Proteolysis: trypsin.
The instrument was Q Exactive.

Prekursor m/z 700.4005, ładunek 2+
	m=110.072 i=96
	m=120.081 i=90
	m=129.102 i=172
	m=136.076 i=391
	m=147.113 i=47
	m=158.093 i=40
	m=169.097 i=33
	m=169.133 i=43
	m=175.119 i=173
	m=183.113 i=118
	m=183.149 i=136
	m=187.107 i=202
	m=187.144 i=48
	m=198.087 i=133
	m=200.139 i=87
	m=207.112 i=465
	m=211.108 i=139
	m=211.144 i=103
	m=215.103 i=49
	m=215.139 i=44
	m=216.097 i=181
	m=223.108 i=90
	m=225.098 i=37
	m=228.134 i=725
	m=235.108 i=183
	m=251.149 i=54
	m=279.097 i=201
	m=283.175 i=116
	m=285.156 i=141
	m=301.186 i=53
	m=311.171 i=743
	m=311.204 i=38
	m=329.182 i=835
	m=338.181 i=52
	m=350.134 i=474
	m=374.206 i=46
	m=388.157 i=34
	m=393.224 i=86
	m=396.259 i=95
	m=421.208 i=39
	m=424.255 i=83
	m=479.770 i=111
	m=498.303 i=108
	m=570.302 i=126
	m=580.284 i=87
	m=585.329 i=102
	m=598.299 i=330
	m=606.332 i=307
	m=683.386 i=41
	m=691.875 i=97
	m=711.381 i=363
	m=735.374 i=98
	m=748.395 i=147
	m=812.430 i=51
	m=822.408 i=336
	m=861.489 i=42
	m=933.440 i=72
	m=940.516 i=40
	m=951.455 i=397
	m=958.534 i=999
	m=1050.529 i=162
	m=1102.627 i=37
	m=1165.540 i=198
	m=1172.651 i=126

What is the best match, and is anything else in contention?
- INTLPLYSHITK: 99%

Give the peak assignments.
147.113	y1
498.303	y4
585.329	y5
748.395	y6
861.489	y7
958.534	y8
479.770	y8^2+
1172.651	y10
228.134	b2
329.182	b3
129.102	y1-H2O
940.516	y8-H2O
211.108	b2-NH3
311.171	b3-H2O
424.255	b4-H2O
200.139	a2
301.186	a3
691.875	parent-NH3^2+
183.149	internal-LP-CO
187.144	internal-TL-CO
198.087	internal-NT-H2O
211.144	internal-LP
215.139	internal-TL
216.097	internal-NT
225.098	internal-SH
251.149	internal-HI
338.181	internal-SHI
374.206	internal-PLY
598.299	internal-PLYSH
711.381	internal-PLYSHI
110.072	Imm-H
136.076	Imm-Y
Likely co-fragmented peptide: AYDVESEGGVAFR (2+, m/z 700.33): y1 175.119, b2 235.108, b3 350.134, y3 393.224, y6 606.332, y7 735.374, y8 822.408, y9 951.455, y11 1165.540